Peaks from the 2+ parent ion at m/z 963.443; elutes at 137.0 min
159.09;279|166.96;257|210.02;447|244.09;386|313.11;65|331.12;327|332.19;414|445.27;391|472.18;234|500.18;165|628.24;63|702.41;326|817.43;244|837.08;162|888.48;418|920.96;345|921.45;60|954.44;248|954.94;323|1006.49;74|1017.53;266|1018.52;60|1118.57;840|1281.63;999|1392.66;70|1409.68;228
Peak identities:
- 332.19: y3 +GQK
- 445.27: y4 +L
- 702.41: y7 +GTV
- 817.43: y8 +D
- 888.48: y9 +A
- 1017.53: y10 +E
- 1118.57: y11 +T
- 1281.63: y12 +Y
- 1409.68: y13 +Q
- 244.09: b2 +QD
- 331.12: b3 +S
- 1392.66: y13-NH3
- 313.11: b3-H2O
- 500.18: b4-NH3
- 628.24: b5-NH3
- 954.44: parent-H2O²⁺
- 954.94: parent-NH3²⁺
- 159.09: immonium W
Match: QDSWQYTEADGTVLGQK - 0.99
Modifications: none
Calculated mass: 1924.8803 Da
Explained intensity: 79%
Cleavages seen: 11 of 16
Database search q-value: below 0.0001
Taxon: Pseudomonas putida
Observed mass: 1924.871 Da
Order taken from the database: Q1-D2, G11-V13, G15-K17

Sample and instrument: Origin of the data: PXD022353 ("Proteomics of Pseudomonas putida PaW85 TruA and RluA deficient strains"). The material is from Pseudomonas putida KT2440. Sample conditions: strain: PaW85 (KT2440 isogenic); material: whole cells; genotype: truA deletion; medium: M9 glucose + casamino acids; time: mid-log phase. Digest: trypsin. Instrument for these spectra: LTQ Orbitrap XL.